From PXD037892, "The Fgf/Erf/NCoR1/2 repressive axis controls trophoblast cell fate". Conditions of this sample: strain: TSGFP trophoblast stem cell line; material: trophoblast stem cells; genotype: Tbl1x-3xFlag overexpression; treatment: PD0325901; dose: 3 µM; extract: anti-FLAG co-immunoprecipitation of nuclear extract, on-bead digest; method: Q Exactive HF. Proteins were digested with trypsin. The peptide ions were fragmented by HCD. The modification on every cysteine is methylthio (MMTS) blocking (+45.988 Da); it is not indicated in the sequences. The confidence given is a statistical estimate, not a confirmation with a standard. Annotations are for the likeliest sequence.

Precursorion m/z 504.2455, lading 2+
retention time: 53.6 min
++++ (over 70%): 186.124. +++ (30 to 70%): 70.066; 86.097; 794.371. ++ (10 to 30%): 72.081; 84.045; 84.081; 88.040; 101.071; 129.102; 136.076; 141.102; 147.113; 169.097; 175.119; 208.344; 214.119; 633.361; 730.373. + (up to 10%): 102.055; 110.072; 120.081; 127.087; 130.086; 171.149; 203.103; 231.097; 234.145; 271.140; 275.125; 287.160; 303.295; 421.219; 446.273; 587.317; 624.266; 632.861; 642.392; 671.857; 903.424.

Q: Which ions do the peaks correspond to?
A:
ion	m/z
Imm-V	72.081
Imm-E-H2O	84.045
Imm-K-NH3	84.081
Imm-L/I	86.097
Imm-E	102.055
y1-H2O	129.102
y1-NH3	130.086
y1	147.113
a2	186.124
b2	214.119
y2	234.145
b3	271.140
y5	624.266
y7-CH4SO	730.373
y7	794.371

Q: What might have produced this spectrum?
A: NVGINM[Oxidation]ESK
Confidence in the match: 99%

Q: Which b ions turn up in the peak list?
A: b2 and b3.

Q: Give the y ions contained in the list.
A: y1, y2, y5 and y7.

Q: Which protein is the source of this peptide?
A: Telomere-associated protein RIF1 (Rif1, Q6PR54), residues 1361 to 1369.

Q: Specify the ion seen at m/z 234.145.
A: The peak at m/z 234.145 is assigned to y2, which represents the last 2 residues (SK), charge 1+.